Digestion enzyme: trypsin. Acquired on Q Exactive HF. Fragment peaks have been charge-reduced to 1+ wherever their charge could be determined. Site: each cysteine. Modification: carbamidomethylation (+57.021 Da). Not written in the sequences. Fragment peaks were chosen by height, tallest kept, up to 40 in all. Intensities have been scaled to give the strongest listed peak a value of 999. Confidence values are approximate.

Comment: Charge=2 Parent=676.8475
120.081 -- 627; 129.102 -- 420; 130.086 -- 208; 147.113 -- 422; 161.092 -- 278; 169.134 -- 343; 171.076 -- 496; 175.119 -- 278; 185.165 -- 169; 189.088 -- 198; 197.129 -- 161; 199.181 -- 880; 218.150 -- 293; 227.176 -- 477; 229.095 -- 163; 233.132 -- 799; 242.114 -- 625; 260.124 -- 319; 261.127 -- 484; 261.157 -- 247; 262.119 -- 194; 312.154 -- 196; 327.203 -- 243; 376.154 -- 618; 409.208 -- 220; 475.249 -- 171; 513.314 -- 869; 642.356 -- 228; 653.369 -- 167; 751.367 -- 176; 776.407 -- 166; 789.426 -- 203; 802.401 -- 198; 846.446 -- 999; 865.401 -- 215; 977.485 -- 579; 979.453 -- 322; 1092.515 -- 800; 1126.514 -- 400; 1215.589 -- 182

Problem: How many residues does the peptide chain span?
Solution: It contains 11 residues.

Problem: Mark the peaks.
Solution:
147.11  y(1)+ +K
261.16  y(2)+ +N
475.25  y(4)+ +DV
751.37  y(6)+ +FE
865.40  y(7)+ +N
979.45  y(8)+ +N
1126.51  y(9)+ +F
227.18  b(2)+ +IL
1092.52  b(9)+
129.10  y(1)-H2O+
130.09  y(1)-NH3+
199.18  a(2)+
120.08  immonium F

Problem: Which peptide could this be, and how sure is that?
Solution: ILFNNFEDVNK
Confidence: 0.99